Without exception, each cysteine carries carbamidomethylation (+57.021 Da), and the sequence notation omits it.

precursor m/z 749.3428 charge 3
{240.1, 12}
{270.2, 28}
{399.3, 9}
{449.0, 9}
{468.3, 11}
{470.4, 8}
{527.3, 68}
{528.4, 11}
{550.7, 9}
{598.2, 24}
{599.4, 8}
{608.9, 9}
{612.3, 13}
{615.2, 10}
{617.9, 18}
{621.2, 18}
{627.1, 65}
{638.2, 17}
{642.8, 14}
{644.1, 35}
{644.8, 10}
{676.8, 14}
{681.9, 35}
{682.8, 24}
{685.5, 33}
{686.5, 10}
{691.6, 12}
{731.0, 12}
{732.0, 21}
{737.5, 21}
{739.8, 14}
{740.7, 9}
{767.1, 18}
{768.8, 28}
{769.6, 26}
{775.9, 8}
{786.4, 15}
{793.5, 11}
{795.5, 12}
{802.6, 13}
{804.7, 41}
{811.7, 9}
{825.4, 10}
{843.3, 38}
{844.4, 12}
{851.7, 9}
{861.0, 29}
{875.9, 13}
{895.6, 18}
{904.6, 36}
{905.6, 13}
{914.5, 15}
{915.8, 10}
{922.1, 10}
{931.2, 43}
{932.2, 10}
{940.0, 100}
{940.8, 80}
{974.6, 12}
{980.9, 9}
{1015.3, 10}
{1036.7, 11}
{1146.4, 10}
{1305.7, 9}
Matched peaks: 940.0 y20 2+; 527.3 y5; 627.1 y20 3+; 804.7 y17 2+; 843.3 y9; 904.6 y19 2+; 681.9 b15-H3PO4 2+; 685.5 y7; 861.0 y18 2+; 768.8 y16 2+; 270.2 b3-H3PO4; 598.2 y6; 621.2 b6-H2O or y20-H2O 3+; 617.9 b13-H3PO4 2+; 786.4 y8; 914.5 y10; 642.8 y14 2+; 612.3 b7-H3PO4; 974.6 y21-H3PO4 2+; 844.4 y9 M+1; 731.0 b15 2+; 468.3 b10-H3PO4 2+; 1036.7 b22 2+; 528.4 y5 M+1; 1146.4 b11; 686.5 y7 M+1; 811.7 b18-H3PO4 2+; 550.7 y12 2+; 399.3 y3; 1305.7 b14-H3PO4; 470.4 y4; 775.9 b17-H3PO4 2+; 599.4 y6 M+1
Sequence: SLS[Phospho]ASLAHDAIGEAGTSAGASHR (60%); alternatively S[Phospho]LSASLAHDAIGEAGTSAGASHR (35%); alternatively SLSAS[Phospho]LAHDAIGEAGTSAGASHR (5%)
Observed mass: 2245.007 Da

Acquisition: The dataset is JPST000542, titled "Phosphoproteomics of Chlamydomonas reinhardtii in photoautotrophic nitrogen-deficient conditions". Recorded for this sample: organism: Chlamydomonas reinhardtii; material: cells; genotype: wild type; medium: photoautotrophic, nitrogen-deficient, air with 5% CO2. Digestion protease: trypsin. Acquired on LTQ Orbitrap. Expect fragment mass errors of up to 0.5 m/z.